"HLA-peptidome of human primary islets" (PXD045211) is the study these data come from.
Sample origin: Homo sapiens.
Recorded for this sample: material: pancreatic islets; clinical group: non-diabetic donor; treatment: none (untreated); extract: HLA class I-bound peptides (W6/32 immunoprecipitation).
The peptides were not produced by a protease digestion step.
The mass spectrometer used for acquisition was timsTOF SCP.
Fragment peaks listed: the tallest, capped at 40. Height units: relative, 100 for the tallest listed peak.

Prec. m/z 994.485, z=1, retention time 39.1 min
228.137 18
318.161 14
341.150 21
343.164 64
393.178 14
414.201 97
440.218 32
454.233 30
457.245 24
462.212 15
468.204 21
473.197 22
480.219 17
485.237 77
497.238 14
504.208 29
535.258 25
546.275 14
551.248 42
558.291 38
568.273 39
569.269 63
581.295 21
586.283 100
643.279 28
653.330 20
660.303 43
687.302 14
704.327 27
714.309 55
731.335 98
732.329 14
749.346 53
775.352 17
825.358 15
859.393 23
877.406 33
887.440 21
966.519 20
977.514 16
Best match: NLDAATYQV
Assignment confidence: very strong
Mods: none; Theoretical neutral mass: 993.4767 Da; Explained intensity: 59%; From protein: UDP-N-acetylglucosamine transporter (SLC35A3, Q9Y2D2); Position in protein: 107-115; Protein's organism: Homo sapiens
Fragment ions: b2 228.137, b3 343.164, int TYQ 393.178, b4 414.201, a5 457.245, b5-NH3 468.204, b5 485.237, a6 558.291, b6-H2O 568.273, b6-NH3 569.269, y5 581.295, b6 586.283, b7-H2O 731.335, b7-NH3 732.329, b7 749.346, b8-H2O 859.393, b8 877.406